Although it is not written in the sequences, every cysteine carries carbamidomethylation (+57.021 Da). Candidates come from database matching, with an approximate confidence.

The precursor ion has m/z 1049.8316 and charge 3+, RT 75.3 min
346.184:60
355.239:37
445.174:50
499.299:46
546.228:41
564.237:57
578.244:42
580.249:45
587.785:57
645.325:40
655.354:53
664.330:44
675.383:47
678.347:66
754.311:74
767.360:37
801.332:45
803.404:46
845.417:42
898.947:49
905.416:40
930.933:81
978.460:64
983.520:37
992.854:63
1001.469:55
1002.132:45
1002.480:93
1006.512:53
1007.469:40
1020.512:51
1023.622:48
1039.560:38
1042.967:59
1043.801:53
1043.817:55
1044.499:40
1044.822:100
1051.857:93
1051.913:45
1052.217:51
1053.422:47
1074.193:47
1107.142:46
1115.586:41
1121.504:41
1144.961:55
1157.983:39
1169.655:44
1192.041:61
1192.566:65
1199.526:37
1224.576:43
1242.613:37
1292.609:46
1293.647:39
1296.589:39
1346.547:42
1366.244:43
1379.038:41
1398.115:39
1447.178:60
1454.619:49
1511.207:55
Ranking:
#1 KMDEYVASLHLPAFDAHLTELSDEQCK: 55%
Observed mass: 3146.473 Da
Explained peaks: 564.237 y4, 930.933 y16 2+, 587.785 b10 2+, 1292.609 b23 2+, 546.228 y4-H2O, 978.460 y17-H2O 2+, 1043.817 precursor-H2O 3+

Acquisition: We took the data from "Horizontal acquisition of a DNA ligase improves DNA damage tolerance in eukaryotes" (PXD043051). The sample is from Adineta vaga. Recorded for this sample: material: whole animal soluble protein extract. The enzyme used for digestion was trypsin. Acquired on timsTOF Pro.